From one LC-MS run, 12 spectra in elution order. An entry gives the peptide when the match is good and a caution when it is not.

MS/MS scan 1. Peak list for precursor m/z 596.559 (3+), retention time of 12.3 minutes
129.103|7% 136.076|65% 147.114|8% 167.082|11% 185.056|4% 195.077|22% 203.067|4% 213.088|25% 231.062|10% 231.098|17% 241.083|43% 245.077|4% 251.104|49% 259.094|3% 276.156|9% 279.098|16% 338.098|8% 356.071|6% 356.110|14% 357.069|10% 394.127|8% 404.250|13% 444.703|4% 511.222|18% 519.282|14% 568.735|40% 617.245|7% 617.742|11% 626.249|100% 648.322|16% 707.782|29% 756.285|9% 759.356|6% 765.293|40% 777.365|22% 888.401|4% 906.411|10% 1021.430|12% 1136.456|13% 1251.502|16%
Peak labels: 147.114 (y1+ +K); 276.156 (y2+ +E); 404.250 (y3+ +K); 519.282 (y4+ +D); 648.322 (y5+ +E); 777.365 (y6+ +E); 906.411 (y7+ +E); 1021.430 (y8+ +D); 511.222 (y8++); 1136.456 (y9+ +D); 568.735 (y9++); 1251.502 (y10+ +D); 626.249 (y10++); 707.782 (y11++ +Y); 765.293 (y12++ +D); 259.094 (b2+ +EE); 129.103 (y1-H2O+); 759.356 (y6-H2O+); 888.401 (y7-H2O+); 444.703 (y7-H2O++); 617.245 (y10-H2O++); 617.742 (y10-NH3++); 756.285 (y12-H2O++); 241.083 (b2-H2O+); 356.110 (b3-H2O+); 231.098 (a2+); 203.067 (int DD-CO); 231.062 (int DD); 245.077 (int ED); 251.104 (int DY-CO); 279.098 (int DY); 394.127 (int DYD); 136.076 (Y immonium)
First choice: EEDYDDDEEEDKEK
Posterior probability: 99%
Share of listed intensity explained: 88%; Species: Homo sapiens; Neutral mass: 1786.655 Da; Residues the ladder does not order: none

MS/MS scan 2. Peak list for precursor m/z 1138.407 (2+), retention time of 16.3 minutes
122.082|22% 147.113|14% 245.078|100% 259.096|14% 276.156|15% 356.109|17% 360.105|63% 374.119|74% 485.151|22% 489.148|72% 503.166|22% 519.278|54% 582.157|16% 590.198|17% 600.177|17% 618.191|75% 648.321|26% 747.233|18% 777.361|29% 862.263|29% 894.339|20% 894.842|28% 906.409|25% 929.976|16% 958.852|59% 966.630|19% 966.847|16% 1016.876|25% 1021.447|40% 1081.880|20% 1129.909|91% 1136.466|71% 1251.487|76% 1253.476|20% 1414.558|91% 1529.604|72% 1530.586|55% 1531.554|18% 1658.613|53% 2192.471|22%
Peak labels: 147.113 (y1+ +K); 276.156 (y2+ +E); 519.278 (y4+ +DK); 648.321 (y5+ +E); 777.361 (y6+ +E); 906.409 (y7+ +E); 1021.447 (y8+ +D); 1136.466 (y9+ +D); 1251.487 (y10+ +D); 1414.558 (y11+ +Y); 1658.613 (y13+ +ED); 894.339 (y14++ +E); 958.852 (y15++ +E); 245.078 (b2+ +DE); 360.105 (b3+ +D); 489.148 (b4+ +E); 618.191 (b5+ +E); 747.233 (b6+ +E); 862.263 (b7+ +D); 600.177 (b5-H2O+); 590.198 (a5+); 259.096 (int EE); 356.109 (int EDE-H2O); 374.119 (int EDE); 503.166 (int EDEE); 894.842 (y14++ 13C)
First choice: DEDEEEDYDDDEEEDKEK
Posterior probability: 99%
Share of listed intensity explained: 72%; Species: Homo sapiens; Neutral mass: 2274.799 Da; Residues the ladder does not order: D1-E2, D15-K16

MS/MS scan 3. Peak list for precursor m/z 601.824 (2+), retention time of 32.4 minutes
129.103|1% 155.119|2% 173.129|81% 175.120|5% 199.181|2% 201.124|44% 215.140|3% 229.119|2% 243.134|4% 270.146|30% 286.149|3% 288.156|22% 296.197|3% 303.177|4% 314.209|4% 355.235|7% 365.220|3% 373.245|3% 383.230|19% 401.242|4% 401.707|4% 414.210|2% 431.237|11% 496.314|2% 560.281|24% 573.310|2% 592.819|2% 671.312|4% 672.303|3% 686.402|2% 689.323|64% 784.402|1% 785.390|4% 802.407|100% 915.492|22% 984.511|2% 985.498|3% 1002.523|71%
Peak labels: 175.120 (y1+ +R); 303.177 (y2+ +Q); 431.237 (y3+ +Q); 560.281 (y4+ +E); 689.323 (y5+ +E); 802.407 (y6+ +L); 401.707 (y6++); 915.492 (y7+ +I); 1002.523 (y8+ +S); 201.124 (b2+ +SL); 288.156 (b3+ +S); 401.242 (b4+ +I); 286.149 (y2-NH3+); 414.210 (y3-NH3+); 671.312 (y5-H2O+); 672.303 (y5-NH3+); 784.402 (y6-H2O+); 984.511 (y8-H2O+); 985.498 (y8-NH3+); 270.146 (b3-H2O+); 383.230 (b4-H2O+); 496.314 (b5-H2O+); 173.129 (a2+); 373.245 (a4+); 592.819 (p-H2O++); 215.140 (int LE-CO); 243.134 (int LE); 296.197 (int LSI-H2O); 314.209 (int LSI)
First choice: SLSILEEQQR
Posterior probability: 99%
Share of listed intensity explained: 96%; Species: Homo sapiens; Neutral mass: 1201.633 Da; Residues the ladder does not order: S1-L2

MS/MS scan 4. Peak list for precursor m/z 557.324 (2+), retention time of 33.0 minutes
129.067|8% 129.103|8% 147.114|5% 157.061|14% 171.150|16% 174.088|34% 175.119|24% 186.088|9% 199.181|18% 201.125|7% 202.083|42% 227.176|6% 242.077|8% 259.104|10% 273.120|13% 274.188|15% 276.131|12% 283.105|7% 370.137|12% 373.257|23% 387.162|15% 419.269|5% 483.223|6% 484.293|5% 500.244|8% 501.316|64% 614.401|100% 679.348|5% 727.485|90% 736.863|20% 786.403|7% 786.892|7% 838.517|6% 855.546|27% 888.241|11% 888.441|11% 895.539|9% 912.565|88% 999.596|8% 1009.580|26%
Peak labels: 175.119 (y1+ +R); 274.188 (y2+ +V); 373.257 (y3+ +V); 501.316 (y4+ +Q); 614.401 (y5+ +L); 727.485 (y6+ +L); 855.546 (y7+ +Q); 912.565 (y8+ +G); 999.596 (y9+ +S); 202.083 (b2+ +NS); 259.104 (b3+ +G); 387.162 (b4+ +Q); 500.244 (b5+ +L); 484.293 (y4-NH3+); 838.517 (y7-NH3+); 895.539 (y8-NH3+); 242.077 (b3-NH3+); 370.137 (b4-NH3+); 483.223 (b5-NH3+); 174.088 (a2+); 186.088 (int GQ); 199.181 (int LL-CO); 227.176 (int LL); 273.120 (int SGQ)
First choice: NSGQLLQVVR
Posterior probability: 99%
Share of listed intensity explained: 79%; Species: Homo sapiens; Neutral mass: 1112.633 Da; Residues the ladder does not order: none

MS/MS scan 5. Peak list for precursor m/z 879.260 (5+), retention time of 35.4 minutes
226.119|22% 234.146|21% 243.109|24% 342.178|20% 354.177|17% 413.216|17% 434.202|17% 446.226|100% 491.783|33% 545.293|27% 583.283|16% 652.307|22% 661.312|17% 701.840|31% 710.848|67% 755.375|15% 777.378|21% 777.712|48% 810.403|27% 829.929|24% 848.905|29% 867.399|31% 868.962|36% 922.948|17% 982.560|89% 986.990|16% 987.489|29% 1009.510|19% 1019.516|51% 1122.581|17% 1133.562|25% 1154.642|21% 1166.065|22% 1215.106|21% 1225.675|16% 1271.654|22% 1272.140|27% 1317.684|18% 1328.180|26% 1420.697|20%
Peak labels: 234.146 (y2+ +SK); 446.226 (y4+ +PD); 545.293 (y5+ +V); 982.560 (y9+); 491.783 (y9++); 1154.642 (y11+ +TA); 1225.675 (y12+ +A); 868.962 (y17++); 867.399 (b7+); 434.202 (b7++); 661.312 (b11++); 1420.697 (b12+ +V); 710.848 (b12++); 922.948 (b16++); 986.990 (b17++ +Q); 777.378 (b20+++ +TQQ); 1215.106 (b21++ +V); 810.403 (b21+++); 1271.654 (b22++ +L); 1328.180 (b23++ +I); 652.307 (b11-H2O++); 701.840 (b12-H2O++); 226.119 (int QP); 354.177 (int QPQ); 583.283 (int PASQQA); 777.712 (b20+++ 13C); 987.489 (b17++ 13C)
First choice: HHHQQAQPQQTVPQQAQTQQVLIPASQQATAPQVIVPDSK picked at isotope +1
Posterior probability: 90%
Share of listed intensity explained: 73%; Species: Homo sapiens; Neutral mass: 4391.264 Da (M+1 peak); Residues the ladder does not order: H1-Q7, P8-T11, P13-A16, T18-Q20, P24-Q28, T30-A31, P32-I35, P37-D38, S39-K40

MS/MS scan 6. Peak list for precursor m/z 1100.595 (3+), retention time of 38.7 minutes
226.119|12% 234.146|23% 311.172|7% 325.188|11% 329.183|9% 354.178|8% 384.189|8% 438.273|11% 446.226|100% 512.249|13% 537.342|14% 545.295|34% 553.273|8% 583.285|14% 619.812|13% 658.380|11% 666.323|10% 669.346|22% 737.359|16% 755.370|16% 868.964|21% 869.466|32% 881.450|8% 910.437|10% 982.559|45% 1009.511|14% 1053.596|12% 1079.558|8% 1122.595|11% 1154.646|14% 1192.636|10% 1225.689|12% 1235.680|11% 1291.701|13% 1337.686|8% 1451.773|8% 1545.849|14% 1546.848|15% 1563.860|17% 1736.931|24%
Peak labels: 234.146 (y2+ +SK); 446.226 (y4+ +PD); 545.295 (y5+ +V); 658.380 (y6+ +I); 982.559 (y9+ +PQV); 1053.596 (y10+ +A); 1154.646 (y11+ +T); 1225.689 (y12+ +A); 1736.931 (y17+); 868.964 (y17++); 329.183 (b3+ +QTV); 881.450 (b8+); 1337.686 (b12+); 1563.860 (b14+ +LI); 311.172 (b3-H2O+); 1545.849 (b14-H2O+); 226.119 (int PQ); 325.188 (int VPQ); 354.178 (int PQQ); 384.189 (int PASQ); 438.273 (int PQVI); 512.249 (int PASQQ); 537.342 (int PQVIV); 553.273 (int PQQAQ); 583.285 (int PASQQA); 869.466 (y17++ 13C); 1546.848 (b14-H2O+ 13C)
First choice: QTVPQQAQTQQVLIPASQQATAPQVIVPDSK
Posterior probability: 90%
Share of listed intensity explained: 76%; Species: Homo sapiens; Neutral mass: 3298.763 Da; Residues the ladder does not order: Q1-V3, P4-Q8, T9-V12, P15-Q19, P23-V25, P28-D29, S30-K31

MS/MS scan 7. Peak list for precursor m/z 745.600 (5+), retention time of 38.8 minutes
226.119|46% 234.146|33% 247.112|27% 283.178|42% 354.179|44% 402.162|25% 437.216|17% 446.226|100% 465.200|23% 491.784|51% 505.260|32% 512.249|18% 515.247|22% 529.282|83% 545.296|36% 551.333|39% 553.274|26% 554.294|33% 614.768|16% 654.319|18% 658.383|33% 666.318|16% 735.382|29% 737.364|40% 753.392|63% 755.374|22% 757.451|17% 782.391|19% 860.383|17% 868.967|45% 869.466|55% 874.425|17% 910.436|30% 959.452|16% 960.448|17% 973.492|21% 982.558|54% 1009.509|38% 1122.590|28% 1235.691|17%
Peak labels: 234.146 (y2+ +SK); 446.226 (y4+ +PD); 545.296 (y5+ +V); 658.383 (y6+ +I); 757.451 (y7+ +V); 982.558 (y9+ +PQ); 491.784 (y9++); 868.967 (y17++); 553.274 (b5+); 654.319 (b6+ +T); 753.392 (b7+ +V); 735.382 (b7-H2O+); 354.179 (int QPQ); 512.249 (int PASQQ); 554.294 (int PQQTV); 869.466 (y17++ 13C)
First choice: AQPQQTVPQQAQTQQVLIPASQQATAPQVIVPDSK
Posterior probability: 90%
Share of listed intensity explained: 49%; Species: Homo sapiens; Neutral mass: 3722.964 Da; Residues the ladder does not order: A1-Q5, P8-I18, P19-A26, P27-Q28, P32-D33, S34-K35

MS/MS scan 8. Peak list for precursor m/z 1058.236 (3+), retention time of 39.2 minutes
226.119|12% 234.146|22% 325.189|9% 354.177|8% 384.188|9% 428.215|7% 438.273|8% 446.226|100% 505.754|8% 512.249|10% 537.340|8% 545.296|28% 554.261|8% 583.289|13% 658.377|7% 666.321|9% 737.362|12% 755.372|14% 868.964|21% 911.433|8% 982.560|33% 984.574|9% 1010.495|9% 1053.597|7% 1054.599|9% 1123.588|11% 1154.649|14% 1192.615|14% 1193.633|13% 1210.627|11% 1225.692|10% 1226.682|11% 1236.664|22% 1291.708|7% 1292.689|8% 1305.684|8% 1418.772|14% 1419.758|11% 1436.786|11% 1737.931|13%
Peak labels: 234.146 (y2+ +SK); 446.226 (y4+ +PD); 545.296 (y5+ +V); 658.377 (y6+ +I); 982.560 (y9+ +PQV); 1053.597 (y10+ +A); 1154.649 (y11+ +T); 1225.692 (y12+ +A); 868.964 (y17++); 1210.627 (b11+); 1436.786 (b13+ +LI); 428.215 (y4-H2O+); 1192.615 (b11-H2O+); 1305.684 (b12-H2O+); 1418.772 (b13-H2O+); 1419.758 (b13-NH3+); 226.119 (int PQ); 325.189 (int VPQ); 354.177 (int PQQ); 384.188 (int PASQ); 438.273 (int PQVI); 512.249 (int PASQQ); 537.340 (int PQVIV); 583.289 (int PASQQA); 1054.599 (y10+ 13C)
First choice: TVPQQAQTQQ(+0.98)VLIPASQQATAPQVIVPDSK
Posterior probability: 40%
Next best: TVPQQAQTQ(+0.98)QVLIPASQQATAPQVIVPDSK (confidence 35%); TVPQQ(+0.98)AQTQQVLIPASQQATAPQVIVPDSK (confidence 5%); TVPQ(+0.98)QAQTQQVLIPASQQATAPQVIVPDSK (confidence 5%)
Species: Homo sapiens; Neutral mass: 3171.686 Da

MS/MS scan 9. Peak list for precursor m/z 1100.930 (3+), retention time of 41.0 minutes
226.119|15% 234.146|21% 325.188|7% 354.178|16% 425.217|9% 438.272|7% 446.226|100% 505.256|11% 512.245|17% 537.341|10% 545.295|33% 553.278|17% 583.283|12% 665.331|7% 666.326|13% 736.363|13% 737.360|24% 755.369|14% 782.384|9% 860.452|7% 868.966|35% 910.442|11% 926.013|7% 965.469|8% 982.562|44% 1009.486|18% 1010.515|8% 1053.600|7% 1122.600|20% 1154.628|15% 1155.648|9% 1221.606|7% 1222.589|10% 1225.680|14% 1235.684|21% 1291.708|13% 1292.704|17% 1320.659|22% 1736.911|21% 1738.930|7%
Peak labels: 234.146 (y2+ +SK); 446.226 (y4+ +PD); 545.295 (y5+ +V); 982.562 (y9+); 1053.600 (y10+ +A); 1225.680 (y12+ +AT); 1736.911 (y17+); 868.966 (y17++); 860.452 (y17-NH3++); 665.331 (b6-NH3+); 736.363 (b7-NH3+); 965.469 (b9-NH3+); 1221.606 (b11-NH3+); 1320.659 (b12-NH3+); 226.119 (int PQ); 325.188 (int VPQ); 354.178 (int PQQ); 425.217 (int PQQA); 438.272 (int PQVI); 512.245 (int PASQQ); 537.341 (int PQVIV); 553.278 (int PQQAQ); 583.283 (int PASQQA); 737.360 (b7-NH3+ 13C)
First choice: QTVPQQAQTQQVLIPASQQATAPQVIVPDSK picked at isotope +1
Posterior probability: 75%
Neutral mass: 3299.768 Da (M+1 peak)

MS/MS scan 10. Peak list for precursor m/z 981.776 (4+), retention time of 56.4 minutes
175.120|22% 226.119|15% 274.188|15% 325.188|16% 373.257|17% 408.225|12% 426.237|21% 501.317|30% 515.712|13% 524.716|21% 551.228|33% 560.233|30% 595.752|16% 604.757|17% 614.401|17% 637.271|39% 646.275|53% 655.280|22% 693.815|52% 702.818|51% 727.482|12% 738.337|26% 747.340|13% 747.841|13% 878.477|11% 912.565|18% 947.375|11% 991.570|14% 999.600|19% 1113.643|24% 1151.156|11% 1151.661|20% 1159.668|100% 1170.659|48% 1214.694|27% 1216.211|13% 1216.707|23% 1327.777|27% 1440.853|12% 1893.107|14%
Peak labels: 175.120 (y1+ +R); 274.188 (y2+ +V); 373.257 (y3+ +V); 501.317 (y4+ +Q); 614.401 (y5+ +L); 727.482 (y6+ +L); 912.565 (y8+ +GQ); 999.600 (y9+ +S); 1113.643 (y10+ +N); 1214.694 (y11+ +T); 1327.777 (y12+ +L); 1440.853 (y13+ +I); 1893.107 (y17+); 1159.668 (y22++); 1216.211 (y23++ +L); 1151.156 (y22-NH3++); 947.375 (b10-H2O+); 226.119 (int PAG); 325.188 (int PVQ); 426.237 (int TPVQ); 1151.661 (y22-NH3++ 13C); 1216.707 (y23++ 13C)
First choice: M(+15.99)NASNMSAAATAATLALPAGVTPVQQILTNSGQLLQVVR
Posterior probability: 50%
Next best: MNASNM(+15.99)SAAATAATLALPAGVTPVQQILTNSGQLLQVVR (confidence 35%)
Species: Homo sapiens; Neutral mass: 3923.075 Da

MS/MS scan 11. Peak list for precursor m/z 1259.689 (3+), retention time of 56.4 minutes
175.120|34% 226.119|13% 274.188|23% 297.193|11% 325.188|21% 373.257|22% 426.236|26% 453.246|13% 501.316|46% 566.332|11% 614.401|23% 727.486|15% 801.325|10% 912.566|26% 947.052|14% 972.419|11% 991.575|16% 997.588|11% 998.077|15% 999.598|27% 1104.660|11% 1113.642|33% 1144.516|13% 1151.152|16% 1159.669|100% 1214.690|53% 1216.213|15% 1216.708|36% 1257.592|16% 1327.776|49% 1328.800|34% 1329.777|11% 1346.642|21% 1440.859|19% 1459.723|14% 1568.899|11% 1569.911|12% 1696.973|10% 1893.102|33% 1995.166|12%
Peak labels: 175.120 (y1+ +R); 274.188 (y2+ +V); 373.257 (y3+ +V); 501.316 (y4+ +Q); 614.401 (y5+ +L); 727.486 (y6+ +L); 912.566 (y8+ +GQ); 999.598 (y9+ +S); 1113.642 (y10+ +N); 1214.690 (y11+ +T); 1327.776 (y12+ +L); 1440.859 (y13+ +I); 1696.973 (y15+ +QQ); 1893.102 (y17+ +PV); 947.052 (y17++); 1159.669 (y22++); 1216.213 (y23++ +L); 1346.642 (b15+); 1459.723 (b16+ +L); 1151.152 (y22-NH3++); 801.325 (b9-NH3+); 972.419 (b11-H2O+); 1144.516 (b13-H2O+); 1257.592 (b14-H2O+); 226.119 (int PAG); 325.188 (int PVQ); 426.236 (int TPVQ); 453.246 (int PVQQ); 566.332 (int PVQQI); 1216.708 (y23++ 13C)
First choice: NASNMSAAATAATLALPAGVTPVQQILTNSGQLLQVVR
Posterior probability: 90%
Share of listed intensity explained: 84%; Species: Homo sapiens; Neutral mass: 3776.045 Da; Residues the ladder does not order: N1-A15, P17-T21, P22-V23, G31-Q32

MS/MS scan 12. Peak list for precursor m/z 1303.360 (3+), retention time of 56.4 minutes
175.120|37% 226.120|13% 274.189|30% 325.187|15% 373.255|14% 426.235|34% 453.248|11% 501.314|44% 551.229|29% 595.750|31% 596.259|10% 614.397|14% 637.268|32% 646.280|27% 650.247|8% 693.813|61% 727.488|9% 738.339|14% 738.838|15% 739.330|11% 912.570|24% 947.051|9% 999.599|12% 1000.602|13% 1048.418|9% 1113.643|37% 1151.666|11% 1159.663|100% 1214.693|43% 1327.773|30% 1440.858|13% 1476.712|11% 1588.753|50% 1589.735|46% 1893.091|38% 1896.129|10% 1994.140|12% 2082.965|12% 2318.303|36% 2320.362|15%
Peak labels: 175.120 (y1+ +R); 274.189 (y2+ +V); 373.255 (y3+ +V); 501.314 (y4+ +Q); 614.397 (y5+ +L); 727.488 (y6+ +L); 912.570 (y8+ +GQ); 999.599 (y9+ +S); 1113.643 (y10+ +N); 1214.693 (y11+ +T); 1327.773 (y12+ +L); 1440.858 (y13+ +I); 1893.091 (y17+); 947.051 (y17++); 1994.140 (y18+ +T); 2318.303 (y22+); 1159.663 (y22++); 226.120 (int PAG); 325.187 (int PVQ); 426.235 (int TPVQ); 453.248 (int PVQQ); 1000.602 (y9+ 13C)
First choice: MNASNMSAAATAATLALPAGVTPVQQILTNSGQLLQVVR
Posterior probability: 90%
Share of listed intensity explained: 59%; Species: Homo sapiens; Neutral mass: 3907.058 Da; Residues the ladder does not order: M1-L17, P18-V21, P23-Q26, G32-Q33

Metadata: The sample is from Homo sapiens. The technique used to fragment the peptides was HCD.